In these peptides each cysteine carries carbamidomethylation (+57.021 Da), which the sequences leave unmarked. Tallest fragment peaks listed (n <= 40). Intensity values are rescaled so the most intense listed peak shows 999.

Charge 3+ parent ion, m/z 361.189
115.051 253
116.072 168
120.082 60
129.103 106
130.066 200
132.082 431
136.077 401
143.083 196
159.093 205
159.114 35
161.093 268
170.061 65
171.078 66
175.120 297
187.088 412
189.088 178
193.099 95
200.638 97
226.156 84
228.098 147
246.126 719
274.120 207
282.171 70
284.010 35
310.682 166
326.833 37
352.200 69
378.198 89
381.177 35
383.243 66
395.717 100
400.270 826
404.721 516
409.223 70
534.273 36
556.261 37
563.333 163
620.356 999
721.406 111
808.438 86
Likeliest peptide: SWSTGYPKR [firm, 99%]
Modifications: none
Chemical formula: C49H72N14O14
Calculated mass: 1080.5352 Da
Share of listed intensity explained: 69%
Bonds covered: 6 of 8
Source protein: Noelin-3 (OLFM3, Q96PB7)
Order taken from the database: S1-W2, P7-K8
Labelled peaks:
mz,ion
136.077,immonium Y
159.093,immonium W
161.093,int ST-CO
171.078,int ST-H2O
175.120,y1
189.088,int ST
200.638,y3^2
226.156,int PK
246.126,a2
274.120,b2
282.171,y4^2
310.682,y5^2
352.200,y6-H2O^2
383.243,y3-NH3
395.717,y7-H2O^2
400.270,y3
404.721,y7^2
563.333,y4
620.356,y5
721.406,y6
808.438,y7

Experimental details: The sample derives from Homo sapiens. Digestion enzyme: trypsin. The spectra were recorded with HCD fragmentation.